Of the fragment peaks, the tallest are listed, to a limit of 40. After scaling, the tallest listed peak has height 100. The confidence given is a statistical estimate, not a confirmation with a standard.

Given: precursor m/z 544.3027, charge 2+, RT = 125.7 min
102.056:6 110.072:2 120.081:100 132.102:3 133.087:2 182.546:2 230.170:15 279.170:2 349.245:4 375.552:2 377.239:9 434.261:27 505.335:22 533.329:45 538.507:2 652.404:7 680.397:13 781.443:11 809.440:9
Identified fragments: 132.102 y_1; 279.170 y_2; 377.239 b_1; 434.261 b_2; 533.329 b_3; 680.397 b_4; 809.440 b_5; 349.245 a_1; 505.335 a_3; 652.404 a_4; 781.443 a_5; 102.056 E immonium; 120.081 F immonium; 230.170 cleaved tag
Plausible peptides: {"(+229.16)-FGVFEFL": 0.99}
Calculated mass: 1086.5953 Da
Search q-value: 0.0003
Observed mass: 1086.591 Da

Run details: The material is from Danio rerio. Conditions of this sample: material: liver; time: 21 days exposure. The enzyme used for digestion was trypsin. Data were collected on Q Exactive.